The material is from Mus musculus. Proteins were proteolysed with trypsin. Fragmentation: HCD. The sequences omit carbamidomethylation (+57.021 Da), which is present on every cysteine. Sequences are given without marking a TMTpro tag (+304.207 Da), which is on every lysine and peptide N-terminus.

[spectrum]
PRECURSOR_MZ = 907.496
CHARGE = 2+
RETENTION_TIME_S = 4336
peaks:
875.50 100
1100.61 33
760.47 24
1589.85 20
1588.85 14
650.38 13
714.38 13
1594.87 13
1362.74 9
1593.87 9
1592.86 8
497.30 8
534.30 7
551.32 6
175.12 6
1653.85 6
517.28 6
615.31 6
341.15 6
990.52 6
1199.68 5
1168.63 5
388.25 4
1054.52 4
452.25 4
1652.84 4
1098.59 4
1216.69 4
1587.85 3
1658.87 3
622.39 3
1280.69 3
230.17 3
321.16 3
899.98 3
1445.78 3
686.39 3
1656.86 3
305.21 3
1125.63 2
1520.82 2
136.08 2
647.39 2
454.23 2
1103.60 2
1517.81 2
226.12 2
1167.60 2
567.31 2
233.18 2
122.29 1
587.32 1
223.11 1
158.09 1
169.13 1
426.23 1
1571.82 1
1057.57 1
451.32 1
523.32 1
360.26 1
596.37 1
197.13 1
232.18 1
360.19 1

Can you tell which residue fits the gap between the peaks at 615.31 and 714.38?
The spacing comes out at 99.07. That corresponds to valine (V), residue mass 99.07.

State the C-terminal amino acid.
R = arginine.

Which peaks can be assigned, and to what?
immonium Y at 136.08; y1-17 at 158.09; VP-28 internal at 169.13; y1 at 175.12; VP internal at 197.13; PQ internal at 226.12; whole tag at 305.21; y2-17 at 321.16; PQD internal at 341.15; YVP internal at 360.19; b1 at 452.25; PQDL internal at 454.23; y4-17 at 517.28; y4 at 534.30; b2-64 at 551.32; PQDLL internal at 567.31; a2 at 587.32; b2 at 615.31; y5 at 647.39; b3-64 at 650.38; a3 at 686.39; b3 at 714.38; y6 at 760.47; y7 at 875.50; b6-64 at 990.52; b6 at 1054.52; y9 at 1100.61; b7-64 at 1103.60; b7 at 1167.60; y10 at 1199.68; b8-64 at 1216.69; b8 at 1280.69; y11 at 1362.74

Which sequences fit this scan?
M[+15.9949]YVPQDLLPVYR 99%

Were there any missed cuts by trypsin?
No missed sites.

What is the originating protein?
Pyridoxal kinase (Pdxk, Q8K183), residues 126 to 137.